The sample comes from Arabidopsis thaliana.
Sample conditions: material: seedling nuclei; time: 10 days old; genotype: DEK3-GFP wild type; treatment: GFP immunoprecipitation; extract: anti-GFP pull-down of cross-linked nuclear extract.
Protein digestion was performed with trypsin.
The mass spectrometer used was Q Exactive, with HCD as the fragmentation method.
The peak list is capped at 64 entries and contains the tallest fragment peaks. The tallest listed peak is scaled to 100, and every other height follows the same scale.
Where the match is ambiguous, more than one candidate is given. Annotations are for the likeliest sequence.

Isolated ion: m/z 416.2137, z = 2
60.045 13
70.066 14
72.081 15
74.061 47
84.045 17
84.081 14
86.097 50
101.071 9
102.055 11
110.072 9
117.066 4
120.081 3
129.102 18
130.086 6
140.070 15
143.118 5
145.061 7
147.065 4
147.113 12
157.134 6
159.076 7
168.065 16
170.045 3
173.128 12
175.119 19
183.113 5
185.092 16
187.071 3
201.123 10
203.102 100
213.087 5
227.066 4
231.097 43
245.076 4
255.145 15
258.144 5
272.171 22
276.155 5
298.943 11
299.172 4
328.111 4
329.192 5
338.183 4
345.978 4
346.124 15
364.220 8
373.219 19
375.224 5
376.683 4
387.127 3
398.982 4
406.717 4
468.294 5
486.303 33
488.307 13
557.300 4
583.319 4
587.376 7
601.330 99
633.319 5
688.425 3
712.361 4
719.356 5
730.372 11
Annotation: immonium P at 70.07; a(1) at 74.06; immonium E-H2O at 84.05; immonium L/I at 86.10; immonium E at 102.06; y(1) at 175.12; a(2) at 203.10; b(2)-H2O at 213.09; int(ED-H2O) at 227.07; b(2) at 231.10; int(ED) at 245.08; y(2)-NH3 at 255.15; y(2) at 272.17; b(3)-H2O at 328.11; b(3) at 346.12; y(3) at 373.22; y(4)-H2O at 468.29; y(4) at 486.30; y(5)-H2O at 583.32; y(5) at 601.33; y(6)-H2O at 712.36; y(6) at 730.37
Best candidate: TEDLTPR
Chance of being right: 99%
Could also be: nothing close
Modifications: none
Precursor error: -0.7 ppm
Bond coverage: 6 of 6
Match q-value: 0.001
Observed mass: 830.413 Da
Order taken from the database: none